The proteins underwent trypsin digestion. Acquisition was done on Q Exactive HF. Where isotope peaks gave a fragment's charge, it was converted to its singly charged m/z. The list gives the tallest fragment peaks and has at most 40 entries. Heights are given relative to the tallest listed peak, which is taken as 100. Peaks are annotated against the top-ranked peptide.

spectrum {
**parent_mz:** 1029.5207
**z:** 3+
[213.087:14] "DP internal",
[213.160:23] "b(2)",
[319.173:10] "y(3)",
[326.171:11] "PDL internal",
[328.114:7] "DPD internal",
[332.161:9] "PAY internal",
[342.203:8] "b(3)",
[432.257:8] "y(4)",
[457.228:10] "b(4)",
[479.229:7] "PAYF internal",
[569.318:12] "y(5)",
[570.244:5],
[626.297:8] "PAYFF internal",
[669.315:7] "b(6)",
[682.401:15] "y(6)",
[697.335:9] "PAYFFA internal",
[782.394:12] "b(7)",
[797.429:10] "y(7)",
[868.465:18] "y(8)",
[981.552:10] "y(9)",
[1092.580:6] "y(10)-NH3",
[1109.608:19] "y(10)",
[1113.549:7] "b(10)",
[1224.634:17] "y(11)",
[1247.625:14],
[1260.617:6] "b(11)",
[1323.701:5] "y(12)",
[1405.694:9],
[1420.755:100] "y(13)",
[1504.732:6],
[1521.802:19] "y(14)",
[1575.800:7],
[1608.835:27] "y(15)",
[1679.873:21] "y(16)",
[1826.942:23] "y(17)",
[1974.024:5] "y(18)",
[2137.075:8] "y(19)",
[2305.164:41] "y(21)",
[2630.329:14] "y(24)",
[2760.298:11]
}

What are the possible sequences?
#1 LVEDPDLPAYFFASTPVDQLADLHLGSR - very strong

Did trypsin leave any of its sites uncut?
Count: 0.

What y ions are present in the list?
y3, y4, y5, y6, y7, y8, y9, y10, y11, y12, y13, y14, y15, y16, y17, y18, y19, y21 and y24.

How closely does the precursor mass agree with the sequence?
The error is +0.2 ppm relative to the theoretical m/z of 1029.5205.

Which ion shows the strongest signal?
Assignment for m/z 1420.755: y(13), i.e. the last 13 residues (PVDQLADLHLGSR), charge 1+.